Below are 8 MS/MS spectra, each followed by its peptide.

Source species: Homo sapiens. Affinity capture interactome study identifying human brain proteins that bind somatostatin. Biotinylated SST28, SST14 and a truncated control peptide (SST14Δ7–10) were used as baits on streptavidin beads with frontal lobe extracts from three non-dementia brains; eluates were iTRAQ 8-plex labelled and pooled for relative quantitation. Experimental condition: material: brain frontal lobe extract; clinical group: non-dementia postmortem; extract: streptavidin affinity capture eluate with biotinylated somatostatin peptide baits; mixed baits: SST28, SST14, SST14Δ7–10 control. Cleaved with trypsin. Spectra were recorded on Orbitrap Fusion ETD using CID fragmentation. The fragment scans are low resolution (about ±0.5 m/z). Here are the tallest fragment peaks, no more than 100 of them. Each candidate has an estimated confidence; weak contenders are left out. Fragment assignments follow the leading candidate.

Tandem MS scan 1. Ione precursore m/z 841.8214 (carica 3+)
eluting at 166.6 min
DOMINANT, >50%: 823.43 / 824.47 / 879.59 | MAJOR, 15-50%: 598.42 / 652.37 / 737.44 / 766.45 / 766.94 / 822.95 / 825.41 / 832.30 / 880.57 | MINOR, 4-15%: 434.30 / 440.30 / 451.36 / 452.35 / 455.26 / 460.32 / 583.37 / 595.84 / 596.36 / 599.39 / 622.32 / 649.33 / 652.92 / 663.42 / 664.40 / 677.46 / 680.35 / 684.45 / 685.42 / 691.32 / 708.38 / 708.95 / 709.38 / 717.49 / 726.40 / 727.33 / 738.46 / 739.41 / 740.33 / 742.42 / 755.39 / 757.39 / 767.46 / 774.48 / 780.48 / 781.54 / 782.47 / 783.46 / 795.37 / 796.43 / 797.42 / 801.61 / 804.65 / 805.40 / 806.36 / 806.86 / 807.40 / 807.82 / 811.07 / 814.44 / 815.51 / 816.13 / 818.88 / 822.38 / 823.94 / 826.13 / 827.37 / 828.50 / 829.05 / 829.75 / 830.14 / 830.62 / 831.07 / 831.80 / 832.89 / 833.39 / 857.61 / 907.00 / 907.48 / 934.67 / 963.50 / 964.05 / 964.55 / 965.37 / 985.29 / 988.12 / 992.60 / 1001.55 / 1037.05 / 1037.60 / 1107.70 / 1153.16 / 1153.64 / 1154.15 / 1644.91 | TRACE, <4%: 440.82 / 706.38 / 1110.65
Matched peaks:
y(5)++ 440.30
y(1) 451.36
y(1) M+1 452.35
y(2) 598.42
y(2) M+1 599.39
b(9)++ 652.37
b(10)++ 708.95
b(4) 717.49
b(11)++ 766.45
y(4) 782.47
b(12)++ 823.43
y(5) 879.59
y(5) M+1 880.57
b(15)++ 963.50
y(6) 992.60
y(7) 1107.70
b(12) 1644.91
Putative peptide: [+304.2054]-ELGLTEQDIIDLPALFK[+304.2054] (confidence 0.90)
Modifications: an iTRAQ 8-plex tag on the N-terminus and an iTRAQ 8-plex tag on K17 | Precursor error: -1.3 ppm | Bond coverage: 8 of 16 | Observed mass: 2522.442 Da

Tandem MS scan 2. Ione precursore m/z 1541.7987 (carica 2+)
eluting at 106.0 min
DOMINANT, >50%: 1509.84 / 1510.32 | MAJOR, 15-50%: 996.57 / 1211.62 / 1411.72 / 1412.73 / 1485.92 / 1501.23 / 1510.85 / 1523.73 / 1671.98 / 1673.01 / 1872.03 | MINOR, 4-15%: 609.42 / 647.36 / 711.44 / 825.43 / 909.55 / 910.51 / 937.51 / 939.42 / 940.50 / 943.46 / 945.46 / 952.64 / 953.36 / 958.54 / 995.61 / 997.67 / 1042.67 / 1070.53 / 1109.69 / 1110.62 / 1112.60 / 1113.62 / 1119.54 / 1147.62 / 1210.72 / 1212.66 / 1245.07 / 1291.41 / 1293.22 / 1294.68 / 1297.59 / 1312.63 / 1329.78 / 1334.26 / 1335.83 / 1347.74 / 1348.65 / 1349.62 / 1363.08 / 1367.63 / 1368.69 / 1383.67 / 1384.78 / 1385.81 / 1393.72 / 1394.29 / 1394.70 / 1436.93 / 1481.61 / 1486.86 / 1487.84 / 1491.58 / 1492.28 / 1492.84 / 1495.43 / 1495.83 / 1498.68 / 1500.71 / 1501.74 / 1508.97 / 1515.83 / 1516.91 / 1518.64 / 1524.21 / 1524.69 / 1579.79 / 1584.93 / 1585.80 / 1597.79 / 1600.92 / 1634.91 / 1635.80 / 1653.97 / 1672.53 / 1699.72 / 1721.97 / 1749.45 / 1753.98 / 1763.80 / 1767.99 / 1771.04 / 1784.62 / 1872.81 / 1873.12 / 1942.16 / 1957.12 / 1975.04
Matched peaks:
y(3) 609.42
b(4) 711.44
y(6) 909.55
y(7) 996.57
y(7) M+1 997.67
y(8) 1109.69
b(8) 1112.60
y(9) 1210.72
b(9) 1211.62
b(9) M+1 1212.66
b(10)-H2O 1294.68
b(10) 1312.63
a(11) 1383.67
y(11) 1384.78
y(11) M+1 1385.81
b(11)-H2O 1393.72
b(11) 1411.72
b(11) M+1 1412.73
y(12) 1485.92
y(12) M+1 1486.86
b(12) 1498.68
b(13)-H2O 1579.79
y(13) 1584.93
y(13) M+1 1585.80
b(13) 1597.79
y(14)-H2O 1653.97
y(14) 1671.98
y(15)-NH3 1753.98
b(15)-H2O 1767.99
y(15) 1771.04
y(16) 1872.03
Putative peptide: [+304.2054]-M[+15.9949]SGDLSSNVTVSVTSSTISSNVASK[+304.2054] (confidence 0.99)
Modifications: an iTRAQ 8-plex tag on the N-terminus, oxidation on M1 and an iTRAQ 8-plex tag on K25 | Precursor error: -4.3 ppm | Bond coverage: 13 of 24 | Observed mass: 3081.583 Da

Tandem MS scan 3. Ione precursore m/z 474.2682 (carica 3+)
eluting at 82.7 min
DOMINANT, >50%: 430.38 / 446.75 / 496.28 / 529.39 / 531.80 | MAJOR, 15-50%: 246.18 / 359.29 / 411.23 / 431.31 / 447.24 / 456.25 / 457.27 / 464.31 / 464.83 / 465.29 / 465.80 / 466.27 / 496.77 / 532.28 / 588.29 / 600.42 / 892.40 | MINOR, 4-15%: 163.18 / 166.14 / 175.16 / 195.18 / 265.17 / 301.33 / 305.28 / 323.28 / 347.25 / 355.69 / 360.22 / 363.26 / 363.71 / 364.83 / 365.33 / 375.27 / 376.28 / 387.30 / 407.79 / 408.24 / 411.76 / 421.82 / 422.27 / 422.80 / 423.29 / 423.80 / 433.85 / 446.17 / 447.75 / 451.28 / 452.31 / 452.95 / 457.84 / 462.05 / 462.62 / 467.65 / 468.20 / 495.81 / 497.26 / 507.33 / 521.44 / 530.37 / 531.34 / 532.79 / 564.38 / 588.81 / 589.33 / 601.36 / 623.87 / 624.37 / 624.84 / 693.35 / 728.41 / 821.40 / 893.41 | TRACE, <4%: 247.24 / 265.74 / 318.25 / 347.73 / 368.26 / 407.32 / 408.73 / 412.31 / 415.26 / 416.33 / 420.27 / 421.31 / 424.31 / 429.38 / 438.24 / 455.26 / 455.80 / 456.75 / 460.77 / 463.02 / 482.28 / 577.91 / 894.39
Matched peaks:
y(1) 175.16
y(2) 246.18
y(5)++ 265.17
y(3) 359.29
y(3) M+1 360.22
y(7)++ 364.83
b(1) 376.28
b(5)++ 411.23
y(8)++ 429.38
y(4) 430.38
y(4) M+1 431.31
b(6)++ 446.75
y(9)++ 457.84
b(7)++ 496.28
b(2) 507.33
y(5) 529.39
y(5) M+1 530.37
b(8)++ 531.80
b(3) 564.38
b(9)++ 588.29
y(6) 600.42
y(6) M+1 601.36
b(10)++ 623.87
b(4) 693.35
y(7) 728.41
b(5) 821.40
b(6) 892.40
b(6) M+1 893.41
Putative peptide: [+304.2054]-AMGEQAVALAR (confidence 0.99)
Modifications: an iTRAQ 8-plex tag on the N-terminus | Precursor error: +1.2 ppm | Bond coverage: 10 of 10 | Observed mass: 1419.783 Da

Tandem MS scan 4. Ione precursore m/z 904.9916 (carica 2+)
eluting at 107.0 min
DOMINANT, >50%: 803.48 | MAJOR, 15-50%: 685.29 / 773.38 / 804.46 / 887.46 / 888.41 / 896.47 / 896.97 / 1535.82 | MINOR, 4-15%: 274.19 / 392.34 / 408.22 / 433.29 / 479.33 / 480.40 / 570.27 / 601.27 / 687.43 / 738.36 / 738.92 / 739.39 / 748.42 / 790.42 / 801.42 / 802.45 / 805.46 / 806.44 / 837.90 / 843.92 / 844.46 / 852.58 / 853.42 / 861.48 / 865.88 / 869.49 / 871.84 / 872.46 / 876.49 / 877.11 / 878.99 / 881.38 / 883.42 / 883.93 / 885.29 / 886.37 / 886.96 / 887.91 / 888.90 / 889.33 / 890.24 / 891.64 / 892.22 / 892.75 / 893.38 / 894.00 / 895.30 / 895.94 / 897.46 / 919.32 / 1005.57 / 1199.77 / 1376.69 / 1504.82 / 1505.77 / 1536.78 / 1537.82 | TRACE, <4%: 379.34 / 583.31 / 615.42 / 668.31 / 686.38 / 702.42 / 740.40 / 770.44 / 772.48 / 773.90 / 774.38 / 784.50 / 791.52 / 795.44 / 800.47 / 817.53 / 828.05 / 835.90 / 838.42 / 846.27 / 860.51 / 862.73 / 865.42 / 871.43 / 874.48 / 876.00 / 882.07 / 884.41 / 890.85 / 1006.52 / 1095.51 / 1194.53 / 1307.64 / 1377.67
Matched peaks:
y(2) 274.19
b(1) 433.29
y(5) 615.42
p-H2O++ 895.94
p-NH3++ 896.97
y(8) 1005.57
b(6) 1095.51
b(7) 1194.53
b(8) 1307.64
y(11) 1376.69
y(11) M+1 1377.67
b(10) 1535.82
b(10) M+1 1536.78
Putative peptide: [+304.2054]-QNQEYQVLLDVR (confidence 0.90)
Modifications: an iTRAQ 8-plex tag on the N-terminus | Precursor error: -2.7 ppm | Bond coverage: 6 of 11 | Observed mass: 1807.969 Da

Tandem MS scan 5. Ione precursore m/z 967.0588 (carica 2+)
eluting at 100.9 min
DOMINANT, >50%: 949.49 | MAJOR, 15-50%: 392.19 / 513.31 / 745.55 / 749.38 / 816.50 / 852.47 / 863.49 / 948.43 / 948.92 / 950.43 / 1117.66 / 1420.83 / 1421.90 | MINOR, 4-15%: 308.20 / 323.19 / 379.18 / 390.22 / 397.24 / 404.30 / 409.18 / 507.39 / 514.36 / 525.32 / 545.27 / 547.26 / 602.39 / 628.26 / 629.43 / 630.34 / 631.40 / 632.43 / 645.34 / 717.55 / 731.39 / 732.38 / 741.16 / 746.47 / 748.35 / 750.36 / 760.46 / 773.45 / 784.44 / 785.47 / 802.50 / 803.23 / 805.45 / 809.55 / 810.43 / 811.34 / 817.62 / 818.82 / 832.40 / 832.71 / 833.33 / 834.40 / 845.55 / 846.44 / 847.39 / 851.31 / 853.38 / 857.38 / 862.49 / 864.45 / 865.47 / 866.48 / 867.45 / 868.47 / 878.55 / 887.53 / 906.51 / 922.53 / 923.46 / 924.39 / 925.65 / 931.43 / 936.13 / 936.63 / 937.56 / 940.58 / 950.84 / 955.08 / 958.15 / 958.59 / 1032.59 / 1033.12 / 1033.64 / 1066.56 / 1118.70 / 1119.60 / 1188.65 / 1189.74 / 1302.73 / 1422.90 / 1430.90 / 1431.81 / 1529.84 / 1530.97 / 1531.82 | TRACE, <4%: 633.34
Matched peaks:
b(1) 404.30
y(4) 513.31
y(4) M+1 514.36
y(5) 628.26
b(3) 632.43
b(3) M+1 633.34
a(4) 717.55
b(4) 745.55
b(4) M+1 746.47
b(5) 816.50
b(5) M+1 817.62
y(7) 878.55
y(8)-H2O 931.43
y(8) 949.49
y(8) M+1 950.43
y(10) 1117.66
y(10) M+1 1118.70
y(11) 1188.65
y(11) M+1 1189.74
b(11) 1420.83
b(11) M+1 1421.90
y(14) 1529.84
Putative peptide: [+304.2054]-VVEIAPAAHLDPQLR (confidence 0.99)
Modifications: an iTRAQ 8-plex tag on the N-terminus | Precursor error: -3.6 ppm | Bond coverage: 8 of 14 | Observed mass: 1932.103 Da

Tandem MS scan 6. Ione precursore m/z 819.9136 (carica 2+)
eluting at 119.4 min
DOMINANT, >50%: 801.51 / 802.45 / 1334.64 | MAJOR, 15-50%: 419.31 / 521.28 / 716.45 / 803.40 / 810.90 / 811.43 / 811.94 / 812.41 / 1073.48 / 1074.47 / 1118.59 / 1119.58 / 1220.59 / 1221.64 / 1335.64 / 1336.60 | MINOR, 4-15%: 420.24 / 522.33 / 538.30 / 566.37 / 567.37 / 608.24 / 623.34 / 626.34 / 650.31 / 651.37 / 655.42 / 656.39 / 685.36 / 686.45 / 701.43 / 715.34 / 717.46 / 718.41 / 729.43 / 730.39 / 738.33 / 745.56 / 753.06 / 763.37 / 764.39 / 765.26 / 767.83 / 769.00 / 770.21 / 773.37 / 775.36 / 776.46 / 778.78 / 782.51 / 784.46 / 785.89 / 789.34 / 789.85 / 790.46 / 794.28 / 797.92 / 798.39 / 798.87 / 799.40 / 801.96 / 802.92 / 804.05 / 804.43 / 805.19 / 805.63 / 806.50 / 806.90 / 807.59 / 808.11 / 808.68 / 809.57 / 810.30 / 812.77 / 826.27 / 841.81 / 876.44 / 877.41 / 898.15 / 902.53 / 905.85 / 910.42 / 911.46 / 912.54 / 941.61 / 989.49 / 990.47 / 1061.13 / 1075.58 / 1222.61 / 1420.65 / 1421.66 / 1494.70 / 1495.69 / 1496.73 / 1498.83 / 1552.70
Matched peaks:
b(1) 419.31
b(1) M+1 420.24
y(4) 521.28
y(4) M+1 522.33
a(2) 538.30
b(2) 566.37
b(2) M+1 567.37
y(5) 650.31
y(5) M+1 651.37
a(3) 701.43
b(3) 729.43
b(3) M+1 730.39
y(6) 763.37
y(6) M+1 764.39
p-H2O++ 810.90
b(4) 876.44
b(4) M+1 877.41
y(7) 910.42
b(5) 989.49
y(8) 1073.48
b(6) 1118.59
y(9) 1220.59
a(7) 1221.64
Putative peptide: [+304.2054]-NFYFLEMNTR (confidence 0.99)
Modifications: an iTRAQ 8-plex tag on the N-terminus | Precursor error: -3.2 ppm | Bond coverage: 6 of 9 | Observed mass: 1637.813 Da

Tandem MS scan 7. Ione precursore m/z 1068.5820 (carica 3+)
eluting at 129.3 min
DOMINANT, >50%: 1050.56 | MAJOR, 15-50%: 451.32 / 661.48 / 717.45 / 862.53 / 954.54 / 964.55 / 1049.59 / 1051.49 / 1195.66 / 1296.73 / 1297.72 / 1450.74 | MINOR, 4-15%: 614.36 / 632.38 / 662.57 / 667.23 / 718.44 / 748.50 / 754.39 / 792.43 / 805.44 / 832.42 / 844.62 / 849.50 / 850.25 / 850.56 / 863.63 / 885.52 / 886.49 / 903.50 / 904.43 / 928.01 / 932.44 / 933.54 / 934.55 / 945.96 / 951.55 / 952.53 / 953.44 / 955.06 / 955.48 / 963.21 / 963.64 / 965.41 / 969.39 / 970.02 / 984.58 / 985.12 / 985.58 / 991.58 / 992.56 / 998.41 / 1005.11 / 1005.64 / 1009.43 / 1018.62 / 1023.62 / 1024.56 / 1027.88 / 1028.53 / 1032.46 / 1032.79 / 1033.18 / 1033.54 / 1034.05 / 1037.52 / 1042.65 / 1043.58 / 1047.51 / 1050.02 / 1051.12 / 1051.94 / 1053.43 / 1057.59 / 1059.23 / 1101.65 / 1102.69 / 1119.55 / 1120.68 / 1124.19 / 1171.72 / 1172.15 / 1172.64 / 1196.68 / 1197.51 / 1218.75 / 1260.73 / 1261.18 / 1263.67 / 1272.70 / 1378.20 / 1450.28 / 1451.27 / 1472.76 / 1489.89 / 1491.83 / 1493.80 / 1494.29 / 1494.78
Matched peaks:
y(1) 451.32
y(3) 661.48
y(3) M+1 662.57
b(6) 717.45
b(6) M+1 718.44
y(4) 748.50
y(5) 805.44
y(6) 862.53
y(6) M+1 863.63
b(8) 885.52
y(16)++ 954.54
y(7) 991.58
y(7) M+1 992.56
y(17)++ 1005.11
b(9) 1032.46
y(8)-H2O 1101.65
y(8) 1119.55
b(21)++ 1171.72
b(10) or y(20)++ 1195.66
y(9) 1218.75
b(11) 1296.73
b(11) M+1 1297.72
y(12) 1489.89
Putative peptide: [+304.2054]-AGGAGVPAFYTPTGYGTLVQEGGSPIK[+304.2054] (confidence 0.99)
Modifications: an iTRAQ 8-plex tag on the N-terminus and an iTRAQ 8-plex tag on K27 | Precursor error: +3.7 ppm | Bond coverage: 14 of 26 | Observed mass: 3202.724 Da

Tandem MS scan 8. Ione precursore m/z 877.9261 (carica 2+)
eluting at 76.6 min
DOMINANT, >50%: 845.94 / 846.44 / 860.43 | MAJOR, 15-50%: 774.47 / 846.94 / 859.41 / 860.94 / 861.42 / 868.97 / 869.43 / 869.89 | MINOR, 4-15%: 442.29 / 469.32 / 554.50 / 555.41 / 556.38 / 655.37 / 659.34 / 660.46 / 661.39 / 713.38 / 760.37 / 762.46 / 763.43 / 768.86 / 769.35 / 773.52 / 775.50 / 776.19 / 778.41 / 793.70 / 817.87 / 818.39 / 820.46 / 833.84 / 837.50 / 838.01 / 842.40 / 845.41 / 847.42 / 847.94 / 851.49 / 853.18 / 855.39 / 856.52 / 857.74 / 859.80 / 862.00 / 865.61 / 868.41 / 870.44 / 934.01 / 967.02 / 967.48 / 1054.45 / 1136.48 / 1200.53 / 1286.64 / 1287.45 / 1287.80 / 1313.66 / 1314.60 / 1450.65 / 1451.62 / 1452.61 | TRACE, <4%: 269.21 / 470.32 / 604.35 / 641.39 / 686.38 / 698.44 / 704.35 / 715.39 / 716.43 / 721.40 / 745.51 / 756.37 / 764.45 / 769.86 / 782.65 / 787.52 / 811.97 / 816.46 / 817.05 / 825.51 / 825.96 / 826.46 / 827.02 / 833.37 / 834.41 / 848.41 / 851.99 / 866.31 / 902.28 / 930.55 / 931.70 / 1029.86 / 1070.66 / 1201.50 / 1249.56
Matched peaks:
b(1) 442.29
y(3) 469.32
y(3) M+1 470.32
y(5) 655.37
a(5) 859.41
y(7) 868.41
p-H2O++ 868.97
y(10) 1200.53
y(10) M+1 1201.50
b(9) 1286.64
b(9) M+1 1287.45
y(11) 1313.66
y(11) M+1 1314.60
Putative peptide: [+304.2054]-HIM[+15.9949]GQNVADYMR (confidence 0.90)
Modifications: an iTRAQ 8-plex tag on the N-terminus and oxidation on M3 | Precursor error: -9.7 ppm | Bond coverage: 5 of 11 | Observed mass: 1753.838 Da